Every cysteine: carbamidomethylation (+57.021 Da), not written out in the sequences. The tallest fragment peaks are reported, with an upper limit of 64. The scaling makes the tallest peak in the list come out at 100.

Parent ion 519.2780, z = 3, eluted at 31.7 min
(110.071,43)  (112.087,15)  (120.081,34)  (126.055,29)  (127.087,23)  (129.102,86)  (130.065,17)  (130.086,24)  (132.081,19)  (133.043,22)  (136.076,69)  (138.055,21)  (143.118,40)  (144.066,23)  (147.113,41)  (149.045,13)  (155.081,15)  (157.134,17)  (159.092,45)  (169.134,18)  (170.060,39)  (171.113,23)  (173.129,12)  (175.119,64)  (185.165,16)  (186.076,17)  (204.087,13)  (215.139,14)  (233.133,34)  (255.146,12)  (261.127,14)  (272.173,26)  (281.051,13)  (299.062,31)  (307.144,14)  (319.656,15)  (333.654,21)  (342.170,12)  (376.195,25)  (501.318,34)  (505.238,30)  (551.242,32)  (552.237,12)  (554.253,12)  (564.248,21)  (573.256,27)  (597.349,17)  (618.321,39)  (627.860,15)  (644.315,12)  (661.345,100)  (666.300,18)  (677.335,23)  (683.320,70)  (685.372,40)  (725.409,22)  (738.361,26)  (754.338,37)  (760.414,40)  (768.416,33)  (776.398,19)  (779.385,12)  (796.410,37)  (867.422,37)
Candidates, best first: {"WDRPQIVCTKPR": "secure, 99%"}
Calculated monoisotopic mass: 1554.8089 Da
Precursor mass error: +2.1 ppm
Share of listed intensity explained: 35%
Bond coverage: 8 of 11
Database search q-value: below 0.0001
Residues the ladder does not order: R3-Q5, T9-K10
Annotated peaks: 112.087 = imm. R-NH3 | 133.043 = imm. C(cam) | 159.092 = imm. W | 175.119 = y1 | 255.146 = y2-NH3 | 272.173 = y2 | 333.654 = b5-NH3²⁺ | 342.170 = b5²⁺ | 501.318 = y4 | 627.860 = y10²⁺ | 644.315 = y5-NH3 | 661.345 = y5 | 666.300 = b5-NH3 | 683.320 = b5 | 685.372 = y11²⁺ | 760.414 = y6 | 768.416 = a6 | 779.385 = b6-NH3 | 796.410 = b6

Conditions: The sample was obtained from Oryctolagus cuniculus. Brain tissue EVs isolated by differential centrifugation and size exclusion chromatography; SDS solubilization, trypsin/LysC digestion, C18 desalting; nanoLC-MS/MS on Orbitrap Exploris 240, 110 min gradient, label-free. Sample conditions: material: brain-derived extracellular vesicles. Cleavage enzyme: trypsin. Which instrument? Orbitrap Exploris 240.